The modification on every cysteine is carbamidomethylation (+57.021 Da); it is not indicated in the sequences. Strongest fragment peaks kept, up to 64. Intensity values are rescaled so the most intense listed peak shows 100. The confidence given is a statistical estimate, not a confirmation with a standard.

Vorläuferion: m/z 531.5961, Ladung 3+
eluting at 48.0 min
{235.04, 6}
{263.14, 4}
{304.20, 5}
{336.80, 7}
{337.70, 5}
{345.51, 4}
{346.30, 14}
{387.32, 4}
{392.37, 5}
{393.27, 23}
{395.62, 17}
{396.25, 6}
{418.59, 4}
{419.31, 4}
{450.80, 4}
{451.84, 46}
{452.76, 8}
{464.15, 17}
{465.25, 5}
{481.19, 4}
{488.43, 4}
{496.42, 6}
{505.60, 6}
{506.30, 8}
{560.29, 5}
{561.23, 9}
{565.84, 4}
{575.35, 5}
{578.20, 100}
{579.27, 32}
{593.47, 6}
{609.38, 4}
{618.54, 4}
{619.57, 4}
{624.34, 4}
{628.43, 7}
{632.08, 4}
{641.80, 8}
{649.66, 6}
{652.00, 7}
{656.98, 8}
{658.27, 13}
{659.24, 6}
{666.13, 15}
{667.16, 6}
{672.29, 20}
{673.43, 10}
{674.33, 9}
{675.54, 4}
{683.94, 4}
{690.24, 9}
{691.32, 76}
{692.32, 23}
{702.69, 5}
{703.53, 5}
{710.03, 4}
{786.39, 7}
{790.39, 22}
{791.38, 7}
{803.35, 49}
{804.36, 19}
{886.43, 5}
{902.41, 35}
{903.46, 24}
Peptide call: YVENPSLVLNCER
Confidence: almost certain
Precursor error: +0.0 ppm; Intensity explained: 69%; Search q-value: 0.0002
Fragment ions: 578.20 is y4, 691.32 is y5, 803.35 is b7, 451.84 is b8^2, 902.41 is b8, 579.27 is y4 M+1, 393.27 is b7-H2O^2, 692.32 is y5 M+1, 790.39 is y6, 672.29 is b6-H2O, 804.36 is b7 M+1, 395.62 is y6^2, 464.15 is y3, 666.13 is y11^2, 673.43 is b6-H2O M+1, 561.23 is y4-NH3, 690.24 is b6, 506.30 is b4, 656.98 is y11-H2O^2, 791.38 is y6 M+1, 465.25 is y3 M+1, 304.20 is y2, 263.14 is b2

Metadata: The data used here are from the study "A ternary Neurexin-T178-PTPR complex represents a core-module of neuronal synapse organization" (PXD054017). Species listed for the study: Mus musculus and Rattus norvegicus. Brain or neuron membrane fractions solubilized in CL-91, affinity-purified, run briefly on SDS-PAGE, lanes cut in two sections, in-gel trypsin digest; nanoLC C18, acetic acid/acetonitrile gradient, Orbitrap Elite (CID top10) or Q Exactive HF-X (HCD top25), positive mode. The sample: material: brain membrane fraction; treatment: affinity purification with anti-GBRA1; method: Orbitrap Elite, CID top10. For digestion, trypsin was used. Fragment masses are of low resolution, good to about 0.5 m/z.